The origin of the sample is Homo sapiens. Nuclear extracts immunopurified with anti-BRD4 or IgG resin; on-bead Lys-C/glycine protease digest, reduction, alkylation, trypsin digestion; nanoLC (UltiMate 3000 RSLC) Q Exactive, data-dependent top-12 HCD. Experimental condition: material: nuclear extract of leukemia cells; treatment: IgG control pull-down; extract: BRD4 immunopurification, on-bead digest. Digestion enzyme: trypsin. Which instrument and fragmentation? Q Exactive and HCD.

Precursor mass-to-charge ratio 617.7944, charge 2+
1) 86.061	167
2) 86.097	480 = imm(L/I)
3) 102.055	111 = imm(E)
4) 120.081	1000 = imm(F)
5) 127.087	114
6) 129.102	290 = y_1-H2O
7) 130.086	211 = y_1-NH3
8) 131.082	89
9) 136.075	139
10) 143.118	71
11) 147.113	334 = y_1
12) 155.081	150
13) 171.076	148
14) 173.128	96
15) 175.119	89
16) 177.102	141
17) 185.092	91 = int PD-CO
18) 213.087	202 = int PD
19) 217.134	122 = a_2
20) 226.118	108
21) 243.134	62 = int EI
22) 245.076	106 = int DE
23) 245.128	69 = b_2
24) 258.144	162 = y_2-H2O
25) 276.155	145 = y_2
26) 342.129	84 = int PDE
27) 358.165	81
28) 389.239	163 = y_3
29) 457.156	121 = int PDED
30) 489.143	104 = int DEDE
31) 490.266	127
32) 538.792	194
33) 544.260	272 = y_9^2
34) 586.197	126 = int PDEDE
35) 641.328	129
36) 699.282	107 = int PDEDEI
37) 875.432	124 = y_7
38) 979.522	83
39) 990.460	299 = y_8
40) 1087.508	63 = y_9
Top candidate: FPDEDEILEK
How sure: secure
PTMs: none; Monoisotopic mass: 1233.5765 Da; Error: -1.8 ppm; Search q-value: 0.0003; From protein: Eukaryotic translation initiation factor 2 subunit 2 (EIF2S2, P20042); Protein's organism: Homo sapiens; Neutral mass: 1233.574 Da